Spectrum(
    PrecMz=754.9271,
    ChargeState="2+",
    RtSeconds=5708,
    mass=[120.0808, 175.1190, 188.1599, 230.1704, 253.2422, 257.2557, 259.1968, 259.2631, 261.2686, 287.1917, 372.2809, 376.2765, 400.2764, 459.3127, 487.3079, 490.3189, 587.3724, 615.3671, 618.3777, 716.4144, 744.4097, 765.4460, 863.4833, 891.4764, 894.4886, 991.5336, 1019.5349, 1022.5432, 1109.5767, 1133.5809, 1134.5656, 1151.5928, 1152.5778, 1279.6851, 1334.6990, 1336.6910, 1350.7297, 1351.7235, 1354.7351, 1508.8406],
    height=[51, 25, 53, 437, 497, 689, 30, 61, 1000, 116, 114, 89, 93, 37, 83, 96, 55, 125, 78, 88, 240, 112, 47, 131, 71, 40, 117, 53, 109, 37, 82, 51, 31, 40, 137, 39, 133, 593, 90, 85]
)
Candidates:
1) [TMT6plex]-GLSQEFQNK[TMT6plex] [0.99]
Modifications: a TMT 6/10/11-plex tag on the N-terminus and a TMT 6/10/11-plex tag on K9; Calculated mass: 1507.8400 Da; Intensity explained: 41%; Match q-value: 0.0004; Precursor neutral mass: 1507.840 Da
Fragment matches:
  230.1704 tag ion
  744.4097 b5
  891.4764 b6
  615.3671 b4
  1019.5349 b7
  287.1917 b1
  372.2809 a2
  765.4460 y4
  1109.5767 y7
  490.3189 y2
  400.2764 b2
  376.2765 y1
  716.4144 a5
  1508.8406 precursor
  487.3079 b3
  618.3777 y3
  894.4886 y5
  587.3724 a4
  1022.5432 y6
  120.0808 imm. F
  863.4833 a6
  459.3127 a3
  1133.5809 b8
  259.1968 a1

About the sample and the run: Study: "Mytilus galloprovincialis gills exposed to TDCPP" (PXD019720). The sample derives from Mytilus galloprovincialis. Sample details: run type: fraction series; material: gills; mixed conditions: control, solvent control (acetone) and TDCPP 10 µg/L at 7 and 28 days; extract: high pH reversed-phase peptide fraction; fraction: fraction 5. Protease for the digest: trypsin. Measurements were performed with LTQ Orbitrap Elite as the instrument.